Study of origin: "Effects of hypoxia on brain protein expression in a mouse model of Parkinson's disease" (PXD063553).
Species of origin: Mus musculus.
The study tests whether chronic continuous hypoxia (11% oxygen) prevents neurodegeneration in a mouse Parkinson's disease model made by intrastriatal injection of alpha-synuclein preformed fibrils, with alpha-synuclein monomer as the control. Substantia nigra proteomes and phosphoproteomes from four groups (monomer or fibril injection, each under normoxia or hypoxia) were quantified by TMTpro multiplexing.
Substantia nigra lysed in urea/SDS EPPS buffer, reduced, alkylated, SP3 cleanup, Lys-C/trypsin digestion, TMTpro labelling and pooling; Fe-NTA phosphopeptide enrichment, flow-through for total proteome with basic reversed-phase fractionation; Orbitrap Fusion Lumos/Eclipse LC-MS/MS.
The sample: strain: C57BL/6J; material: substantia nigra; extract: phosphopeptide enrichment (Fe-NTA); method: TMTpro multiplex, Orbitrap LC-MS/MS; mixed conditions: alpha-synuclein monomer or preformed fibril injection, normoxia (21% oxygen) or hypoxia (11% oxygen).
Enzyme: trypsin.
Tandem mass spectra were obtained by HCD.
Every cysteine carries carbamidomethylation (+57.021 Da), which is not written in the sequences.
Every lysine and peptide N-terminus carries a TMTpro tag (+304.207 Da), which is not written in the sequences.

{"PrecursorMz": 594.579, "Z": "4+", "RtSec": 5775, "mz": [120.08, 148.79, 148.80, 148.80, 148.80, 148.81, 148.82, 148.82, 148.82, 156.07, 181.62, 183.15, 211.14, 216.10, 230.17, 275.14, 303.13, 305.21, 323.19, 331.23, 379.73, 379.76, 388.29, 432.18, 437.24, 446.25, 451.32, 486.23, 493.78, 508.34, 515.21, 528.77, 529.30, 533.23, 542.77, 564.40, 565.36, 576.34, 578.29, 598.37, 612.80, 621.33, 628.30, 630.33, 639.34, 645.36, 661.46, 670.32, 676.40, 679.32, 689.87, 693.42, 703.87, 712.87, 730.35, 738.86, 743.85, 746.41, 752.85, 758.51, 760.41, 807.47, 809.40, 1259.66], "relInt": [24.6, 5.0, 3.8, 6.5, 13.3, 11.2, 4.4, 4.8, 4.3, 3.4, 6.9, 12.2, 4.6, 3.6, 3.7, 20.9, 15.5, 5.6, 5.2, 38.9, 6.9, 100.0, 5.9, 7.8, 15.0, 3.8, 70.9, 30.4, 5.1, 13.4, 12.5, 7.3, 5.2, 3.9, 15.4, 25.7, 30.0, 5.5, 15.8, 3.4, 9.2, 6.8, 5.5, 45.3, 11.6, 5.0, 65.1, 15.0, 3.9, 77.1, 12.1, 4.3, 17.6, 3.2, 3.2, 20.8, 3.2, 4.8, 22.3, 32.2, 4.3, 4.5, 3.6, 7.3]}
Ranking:
- RDS(ph)LDLASDFLPPIK - 99%
Calculated monoisotopic mass: 2374.2795 Da
Share of listed intensity explained: 72%
Source protein: Aquaporin-4 (Aqp4, A0A5F8MQ17)
Location: 311-325
Taxon: Mus musculus
Measured neutral mass: 2374.287 Da
Order not shown by the fragments: R1-D2, S3-D5, S8-D9
Peak assignments: 379.76 y4^2 | 679.32 b9^2 | 451.32 y1 | 661.46 y3 | 630.33 b9-98^2 | 331.23 y3^2 | 758.51 y4 | 486.23 b5^2 | 564.40 y2 | 120.08 imm(F) | 752.85 b10^2 | 703.87 b10-98^2 | 578.29 b7^2 | 542.77 b6^2 | 437.24 b5-98^2 | 670.32 b9-18^2 | 183.15 LP-28 internal | 612.80 b8-18^2 | 1259.66 b9-98 | 379.73 b4-98^2 | 305.21 whole tag | 576.34 b2 | 323.19 b3-98^2 | 529.30 b7-98^2 | 493.78 b6-98^2 | 645.36 b3-98 | 211.14 LP internal | 760.41 b11-98^2 | 809.40 b11^2 | 743.85 b10-18^2